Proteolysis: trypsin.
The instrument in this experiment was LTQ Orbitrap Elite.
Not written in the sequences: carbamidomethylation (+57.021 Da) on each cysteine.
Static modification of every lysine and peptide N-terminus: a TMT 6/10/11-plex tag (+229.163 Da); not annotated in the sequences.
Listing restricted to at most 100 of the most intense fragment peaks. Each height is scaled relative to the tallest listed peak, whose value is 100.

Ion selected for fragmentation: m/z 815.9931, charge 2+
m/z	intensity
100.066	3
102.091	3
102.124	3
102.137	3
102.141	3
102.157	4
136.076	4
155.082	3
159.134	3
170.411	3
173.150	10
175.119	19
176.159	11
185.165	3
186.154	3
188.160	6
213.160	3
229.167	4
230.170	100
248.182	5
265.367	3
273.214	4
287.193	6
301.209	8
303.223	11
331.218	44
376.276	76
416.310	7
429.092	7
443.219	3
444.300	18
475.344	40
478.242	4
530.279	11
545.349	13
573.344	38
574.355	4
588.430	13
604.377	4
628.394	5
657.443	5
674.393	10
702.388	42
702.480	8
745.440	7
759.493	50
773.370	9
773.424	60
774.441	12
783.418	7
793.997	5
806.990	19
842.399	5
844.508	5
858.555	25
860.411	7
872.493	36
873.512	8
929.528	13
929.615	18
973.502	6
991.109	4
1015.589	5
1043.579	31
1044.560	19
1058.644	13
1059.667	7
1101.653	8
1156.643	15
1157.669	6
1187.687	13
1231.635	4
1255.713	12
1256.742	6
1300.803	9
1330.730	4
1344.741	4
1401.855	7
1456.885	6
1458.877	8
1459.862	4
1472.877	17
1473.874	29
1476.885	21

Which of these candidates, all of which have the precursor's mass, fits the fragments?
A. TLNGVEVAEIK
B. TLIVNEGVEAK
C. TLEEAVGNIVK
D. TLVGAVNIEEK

Answer C: TLEEAVGNIVK. Ion matches (b and y): 5 for A, 5 for B, 15 for C and 5 for D.

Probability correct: 99%
Fragment assignments:
185.165,internal IV-28
213.160,internal IV
230.170,whole tag
303.223,a1
331.218,b1
376.276,y1
416.310,a2
444.300,b2
475.344,y2
545.349,a3
573.344,b3
588.430,y3
674.393,a4
702.388,b4
759.493,y5
773.424,b5
806.990,precursor-18^2
858.555,y6
872.493,b6
1058.644,y8
1156.643,b9
1187.687,y9
1255.713,b10